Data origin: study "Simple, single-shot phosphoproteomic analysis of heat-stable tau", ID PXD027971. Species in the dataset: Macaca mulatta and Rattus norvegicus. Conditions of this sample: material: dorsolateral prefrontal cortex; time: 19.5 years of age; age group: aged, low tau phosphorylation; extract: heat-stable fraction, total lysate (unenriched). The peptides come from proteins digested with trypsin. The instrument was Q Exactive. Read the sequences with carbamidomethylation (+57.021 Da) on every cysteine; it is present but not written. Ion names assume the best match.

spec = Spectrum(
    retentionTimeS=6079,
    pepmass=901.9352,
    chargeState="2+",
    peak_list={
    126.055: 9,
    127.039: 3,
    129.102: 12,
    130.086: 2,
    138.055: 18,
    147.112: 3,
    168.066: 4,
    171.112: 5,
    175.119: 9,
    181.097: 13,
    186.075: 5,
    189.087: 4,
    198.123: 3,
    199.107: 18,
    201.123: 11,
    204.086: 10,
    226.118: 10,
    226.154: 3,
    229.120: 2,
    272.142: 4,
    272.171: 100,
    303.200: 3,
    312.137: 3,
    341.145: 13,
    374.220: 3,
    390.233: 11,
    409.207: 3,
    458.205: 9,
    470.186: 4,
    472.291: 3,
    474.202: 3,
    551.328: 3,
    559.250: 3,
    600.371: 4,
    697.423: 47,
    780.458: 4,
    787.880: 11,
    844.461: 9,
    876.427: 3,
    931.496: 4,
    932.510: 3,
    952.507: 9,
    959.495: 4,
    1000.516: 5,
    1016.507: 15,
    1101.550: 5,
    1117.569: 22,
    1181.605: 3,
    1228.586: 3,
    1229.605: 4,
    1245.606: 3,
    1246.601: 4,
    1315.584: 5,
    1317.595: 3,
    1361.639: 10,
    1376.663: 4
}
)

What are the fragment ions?
y7	697.423
y11	1117.569
y10	1016.507
y1-H2O	129.102
y4	390.233
a2	201.123
y15²⁺	787.880
internal PTMQ	458.205
y8	844.461
y10-CH4SO	952.507
y13	1376.663
y12 13C	1246.601
y6	600.371
y8-CH4SO	780.458
y9	959.495
y12-NH3	1228.586
y12	1245.606
b4-H2O	409.207
internal PTMQT	559.250
y1	147.112
y3	303.200
b2	229.120
y1-NH3	130.086

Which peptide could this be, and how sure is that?
DLPTMQTGDM[+15.9949]PPLSGVK
Confidence: 99%

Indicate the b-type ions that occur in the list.
b2.

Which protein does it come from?
Ankyrin 2 (ANK2, F7H4E8, Macaca mulatta), residues 3220 to 3236; number of other genes with the same peptide: 1.